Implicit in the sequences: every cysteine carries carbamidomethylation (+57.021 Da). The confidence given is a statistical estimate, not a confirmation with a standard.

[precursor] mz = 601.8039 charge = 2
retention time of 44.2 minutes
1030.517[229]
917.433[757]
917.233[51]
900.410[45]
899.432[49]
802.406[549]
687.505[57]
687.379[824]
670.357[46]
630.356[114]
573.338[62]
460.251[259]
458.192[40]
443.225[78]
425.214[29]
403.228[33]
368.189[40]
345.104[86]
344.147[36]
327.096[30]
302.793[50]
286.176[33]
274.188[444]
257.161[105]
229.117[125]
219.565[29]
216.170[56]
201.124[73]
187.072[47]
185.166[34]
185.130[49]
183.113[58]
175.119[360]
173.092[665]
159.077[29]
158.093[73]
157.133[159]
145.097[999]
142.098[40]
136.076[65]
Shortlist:
- TAIDDGGIGEVR | 0.99
Precursor mass error: -0.5 ppm
Matched intensity: 91%
Backbone bonds with an ion: 10 of 11
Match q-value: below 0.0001
Species: Proteus mirabilis
Observed mass: 1201.593 Da
Ion assignments: 145.097 -> a2; 687.379 -> y7; 917.433 -> y9; 173.092 -> b2; 802.406 -> y8; 274.188 -> y2; 175.119 -> y1; 460.251 -> y4; 1030.517 -> y10; 157.133 -> AI-CO internal; 229.117 -> ID internal; 630.356 -> y6; 257.161 -> y2-NH3; 345.104 -> DDGG internal; 443.225 -> y4-NH3; 158.093 -> y1-NH3; 201.124 -> ID-CO internal; 573.338 -> y5; 185.130 -> AI internal; 187.072 -> GE internal; 670.357 -> y7-NH3; 900.410 -> y9-NH3; 344.147 -> IDD internal; 286.176 -> b3; 403.228 -> y3; 159.077 -> GE-CO internal

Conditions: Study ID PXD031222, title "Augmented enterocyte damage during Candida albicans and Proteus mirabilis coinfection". The study's record names Candida albicans and Proteus mirabilis HI4320. Proteins were subjected to digestion with trypsin. Tandem mass spectra were obtained on Q Exactive HF.